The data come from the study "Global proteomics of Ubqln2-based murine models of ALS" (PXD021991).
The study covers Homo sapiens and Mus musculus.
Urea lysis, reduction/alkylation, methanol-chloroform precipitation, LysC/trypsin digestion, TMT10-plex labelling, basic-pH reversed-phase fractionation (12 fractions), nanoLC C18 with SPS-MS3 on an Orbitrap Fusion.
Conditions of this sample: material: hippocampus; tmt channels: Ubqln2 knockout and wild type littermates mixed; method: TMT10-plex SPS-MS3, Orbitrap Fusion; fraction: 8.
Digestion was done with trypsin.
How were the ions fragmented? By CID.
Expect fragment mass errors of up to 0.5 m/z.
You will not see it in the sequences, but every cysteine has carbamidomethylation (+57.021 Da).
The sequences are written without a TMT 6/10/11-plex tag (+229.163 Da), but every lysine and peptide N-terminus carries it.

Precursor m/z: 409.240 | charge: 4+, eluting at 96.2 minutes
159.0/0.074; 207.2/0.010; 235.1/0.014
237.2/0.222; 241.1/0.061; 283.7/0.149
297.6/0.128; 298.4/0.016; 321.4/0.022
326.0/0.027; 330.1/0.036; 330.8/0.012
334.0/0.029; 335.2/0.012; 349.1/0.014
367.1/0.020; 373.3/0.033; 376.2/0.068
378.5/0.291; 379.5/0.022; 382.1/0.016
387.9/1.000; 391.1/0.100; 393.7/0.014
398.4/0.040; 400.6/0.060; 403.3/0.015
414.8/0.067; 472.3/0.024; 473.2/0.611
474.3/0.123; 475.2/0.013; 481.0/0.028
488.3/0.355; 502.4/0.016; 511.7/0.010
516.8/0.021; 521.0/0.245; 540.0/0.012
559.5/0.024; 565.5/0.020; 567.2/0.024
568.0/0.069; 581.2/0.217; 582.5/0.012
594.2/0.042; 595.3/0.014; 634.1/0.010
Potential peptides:
1) HNIPHFWPK - firm, 99%
Mods: only the fixed ones | Matched intensity: 74% | Bonds covered: 7 of 8 | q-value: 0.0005 | Measured neutral mass: 1632.931 Da
Annotation: Imm-W = 159.0 | y2²⁺ = 237.2 | b2²⁺ = 241.1 | b3²⁺ = 297.6 | y3²⁺ = 330.1 | y1 = 376.2 | b7³⁺ = 387.9 | b5²⁺ = 414.8 | y5²⁺ = 472.3 | y2 = 473.2 | y2 iso1 = 474.3 | b6²⁺ = 488.3 | y6²⁺ = 521.0 | b7²⁺ = 581.2 | b3 = 594.2 | b3 iso1 = 595.3